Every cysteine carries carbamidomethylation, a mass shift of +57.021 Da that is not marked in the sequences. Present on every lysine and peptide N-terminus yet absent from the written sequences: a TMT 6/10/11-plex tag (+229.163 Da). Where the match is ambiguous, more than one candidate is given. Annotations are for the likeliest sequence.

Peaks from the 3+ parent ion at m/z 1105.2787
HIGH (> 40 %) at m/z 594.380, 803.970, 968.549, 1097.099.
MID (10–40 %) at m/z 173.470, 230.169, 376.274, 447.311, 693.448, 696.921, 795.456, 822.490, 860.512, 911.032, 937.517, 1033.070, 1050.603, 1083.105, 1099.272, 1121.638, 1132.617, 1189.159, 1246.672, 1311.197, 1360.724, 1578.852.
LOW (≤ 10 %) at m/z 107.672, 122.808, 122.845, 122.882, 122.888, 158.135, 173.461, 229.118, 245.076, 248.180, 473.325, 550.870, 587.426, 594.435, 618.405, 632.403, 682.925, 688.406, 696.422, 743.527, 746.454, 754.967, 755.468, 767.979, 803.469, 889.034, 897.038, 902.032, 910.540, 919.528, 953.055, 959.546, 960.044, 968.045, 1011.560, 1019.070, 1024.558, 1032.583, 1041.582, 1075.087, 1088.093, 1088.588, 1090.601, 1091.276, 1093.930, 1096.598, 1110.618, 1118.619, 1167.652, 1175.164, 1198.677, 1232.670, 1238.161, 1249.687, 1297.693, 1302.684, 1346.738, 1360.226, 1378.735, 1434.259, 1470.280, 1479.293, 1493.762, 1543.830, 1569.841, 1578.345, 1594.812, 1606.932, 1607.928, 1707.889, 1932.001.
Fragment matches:
mz,ion
229.118,int EV
230.169,intact tag
245.076,int DE
376.274,y1
447.311,y2
550.870,b5^2
587.426,b1
594.380,y3
632.403,b6^2
688.406,b7-NH3^2
693.448,y4
696.921,b7^2
743.527,b2
746.454,b8^2
795.456,b9-NH3^2
803.970,b9^2
822.490,y5
860.512,b10^2
902.032,b11-H2O^2
911.032,b11^2
937.517,y6
959.546,b12-H2O^2
960.044,b12-NH3^2
968.549,b12^2
1024.558,b13-NH3^2
1032.583,y7-H2O
1033.070,b13^2
1050.603,y7
1088.093,b14-H2O^2
1088.588,b14-NH3^2
1097.099,b14^2
1099.272,precursor-H2O^3
1121.638,y8
1132.617,b15^2
1189.159,b16^2
1232.670,y9-NH3
1238.161,b17-NH3^2
1246.672,b17^2
1249.687,y9
1302.684,b18-NH3^2
1311.197,b18^2
1360.724,b19^2
1378.735,y10
1434.259,b20^2
1493.762,y11
1594.812,y12
1606.932,b9
1607.928,b9+i
1707.889,y13
Best candidate: KRPLFYEVDITDEQALDEVFAK [very high]
Elemental formula: C144[13C]12H244N31[15N]3O44
Bond coverage: 19 of 21
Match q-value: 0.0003
Protein: UDP-glucose 4-epimerase (CTHT_0037640, G0S804)
Position in protein: 55-76
Order taken from the database: P3-F5

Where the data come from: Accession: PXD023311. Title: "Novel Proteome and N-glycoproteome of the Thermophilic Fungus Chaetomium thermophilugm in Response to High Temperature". The sample analysed here came from Thermochaetoides thermophila. The sample: strain: CGMCC 3.17990; material: mycelium; medium: CCM medium; time: 3 days growth; temperature: 30, 50 and 55 °C mixed in one TMT set; fraction: 1. Proteins were cut into peptides with trypsin. The fragmentation method was HCD, and the measurements were made on Q Exactive Plus.